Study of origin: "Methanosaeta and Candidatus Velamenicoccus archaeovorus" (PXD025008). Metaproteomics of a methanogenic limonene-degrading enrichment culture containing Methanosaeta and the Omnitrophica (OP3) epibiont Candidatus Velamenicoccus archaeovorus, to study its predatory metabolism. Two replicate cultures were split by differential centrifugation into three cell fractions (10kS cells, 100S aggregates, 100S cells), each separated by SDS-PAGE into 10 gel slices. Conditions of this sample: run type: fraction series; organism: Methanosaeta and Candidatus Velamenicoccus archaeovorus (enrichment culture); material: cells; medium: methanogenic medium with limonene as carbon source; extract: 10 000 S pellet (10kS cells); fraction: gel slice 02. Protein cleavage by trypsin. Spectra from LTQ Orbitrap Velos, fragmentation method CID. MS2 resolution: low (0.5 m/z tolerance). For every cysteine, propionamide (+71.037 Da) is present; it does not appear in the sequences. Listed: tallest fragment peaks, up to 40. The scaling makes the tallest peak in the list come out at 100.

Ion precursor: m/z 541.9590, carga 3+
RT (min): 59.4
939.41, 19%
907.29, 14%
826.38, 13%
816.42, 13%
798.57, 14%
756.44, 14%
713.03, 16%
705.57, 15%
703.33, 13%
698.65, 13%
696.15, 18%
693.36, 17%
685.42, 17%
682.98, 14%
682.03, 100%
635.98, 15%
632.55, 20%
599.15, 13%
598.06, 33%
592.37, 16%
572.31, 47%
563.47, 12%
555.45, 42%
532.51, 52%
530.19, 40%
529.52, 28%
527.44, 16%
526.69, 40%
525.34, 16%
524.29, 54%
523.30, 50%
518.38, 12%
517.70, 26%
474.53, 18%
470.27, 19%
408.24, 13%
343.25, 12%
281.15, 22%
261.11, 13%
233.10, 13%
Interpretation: QYEEYLILPQVTK
Confidence in the match: 90%
Precursor error: -0.2 ppm; Share of listed intensity explained: 24%; Backbone bonds with an ion: 3 of 12; Precursor neutral mass: 1622.855 Da; Order not fixed by the main ion series: Q1-L6, P9-K13
Explained peaks:
343.25 → y6++
470.27 → b7++
517.70 → b8-H2O++
526.69 → b8++
572.31 → y5+
685.42 → y6+
696.15 → b5-NH3+
798.57 → y7+
826.38 → b6+
939.41 → b7+